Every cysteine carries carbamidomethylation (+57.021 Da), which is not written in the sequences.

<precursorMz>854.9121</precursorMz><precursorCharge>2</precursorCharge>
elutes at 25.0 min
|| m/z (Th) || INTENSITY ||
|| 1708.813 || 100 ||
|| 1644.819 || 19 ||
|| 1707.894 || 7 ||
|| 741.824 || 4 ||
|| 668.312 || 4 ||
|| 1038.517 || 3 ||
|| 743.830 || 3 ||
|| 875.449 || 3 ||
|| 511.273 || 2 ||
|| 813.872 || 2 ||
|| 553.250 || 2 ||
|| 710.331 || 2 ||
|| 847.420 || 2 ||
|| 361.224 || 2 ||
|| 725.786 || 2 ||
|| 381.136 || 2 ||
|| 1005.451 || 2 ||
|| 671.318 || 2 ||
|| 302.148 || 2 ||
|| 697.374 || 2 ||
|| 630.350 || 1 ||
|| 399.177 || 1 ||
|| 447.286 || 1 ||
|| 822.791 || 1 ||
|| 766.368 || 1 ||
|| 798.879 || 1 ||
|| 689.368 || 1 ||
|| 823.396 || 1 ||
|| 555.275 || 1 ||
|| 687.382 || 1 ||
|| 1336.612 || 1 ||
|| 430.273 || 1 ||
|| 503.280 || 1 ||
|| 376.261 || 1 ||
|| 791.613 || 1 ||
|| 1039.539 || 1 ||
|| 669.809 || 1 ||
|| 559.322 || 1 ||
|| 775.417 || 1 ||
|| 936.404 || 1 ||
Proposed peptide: ILM[+15.9949]HCYTSGAELAAR (prob. 90%)
Elemental formula: C72H117N21O23S2 | Precursor mass error: +1.4 ppm | Bonds covered: 9 of 14 | Protein: Mg-dependent Dnase TatD (CCNA_01898, A0A0H3C8G2) | Protein positions: 154-168 | Precursor neutral mass: 1707.810 Da | Order not fixed by the main ion series: T7-S8, L12-R15
Explained peaks:
y4: 430.273
y5: 559.322
y6: 630.350
y7: 687.382
y9: 875.449
y10: 1038.517
y12++: 668.312
y13++: 741.824
b4: 511.273
p: 1708.813

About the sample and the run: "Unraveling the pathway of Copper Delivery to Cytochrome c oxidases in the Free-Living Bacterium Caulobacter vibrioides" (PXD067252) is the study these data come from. The sample is from Caulobacter vibrioides NA1000. Experimental condition: strain: NA1000; material: whole cells. Digestion enzyme: trypsin. Data were collected on timsTOF Pro.